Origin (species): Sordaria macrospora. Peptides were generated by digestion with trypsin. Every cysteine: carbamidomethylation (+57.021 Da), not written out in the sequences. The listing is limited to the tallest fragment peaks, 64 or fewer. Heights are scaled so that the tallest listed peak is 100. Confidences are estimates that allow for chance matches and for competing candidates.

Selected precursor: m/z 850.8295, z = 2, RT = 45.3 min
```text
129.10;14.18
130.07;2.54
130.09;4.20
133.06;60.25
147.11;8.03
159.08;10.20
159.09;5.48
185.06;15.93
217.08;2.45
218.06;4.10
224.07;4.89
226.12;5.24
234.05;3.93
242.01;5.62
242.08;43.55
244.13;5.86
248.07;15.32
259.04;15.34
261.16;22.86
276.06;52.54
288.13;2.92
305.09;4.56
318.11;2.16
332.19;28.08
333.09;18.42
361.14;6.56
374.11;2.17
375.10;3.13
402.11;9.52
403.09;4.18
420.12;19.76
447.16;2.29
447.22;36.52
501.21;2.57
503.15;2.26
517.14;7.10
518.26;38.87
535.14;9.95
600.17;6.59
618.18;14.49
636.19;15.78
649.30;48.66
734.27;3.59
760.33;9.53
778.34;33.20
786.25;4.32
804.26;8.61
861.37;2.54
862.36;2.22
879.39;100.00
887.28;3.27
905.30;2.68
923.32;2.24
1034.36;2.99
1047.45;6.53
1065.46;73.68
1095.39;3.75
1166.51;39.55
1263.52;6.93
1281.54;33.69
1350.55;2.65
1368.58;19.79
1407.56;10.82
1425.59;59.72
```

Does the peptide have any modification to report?
Modifications to report: none.

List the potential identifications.
DCGSDTWTEMADANK
Conf.: 0.99

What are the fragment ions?
879.39,y8
1065.46,y9
1425.59,y13
276.06,b2
649.30,y6
1166.51,y10
518.26,y5
447.22,y4
1281.54,y11
778.34,y7
332.19,y3
261.16,y2
1368.58,y12
420.12,b4
333.09,b3
636.19,b6
248.07,a2
618.18,b6-H2O
129.10,y1-H2O
535.14,b5
760.33,y7-H2O
402.11,b4-H2O
804.26,b7-H2O
147.11,y1
517.14,b5-H2O
1263.52,y11-H2O
361.14,int. GSDT
1047.45,y9-H2O
244.13,y2-NH3
159.09,imm. W
305.09,a3
130.09,y1-NH3
218.06,int. CG
1034.36,b9-H2O
288.13,int. TW
905.30,b8-H2O
1350.55,y12-H2O
861.37,y8-H2O
217.08,int. DT
447.16,int. EMAD
923.32,b8
862.36,y8-NH3
318.11,int. MAD

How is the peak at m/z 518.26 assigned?
Peak at m/z 518.26, assigned y5: the last 5 residues (ADANK), charge 1+.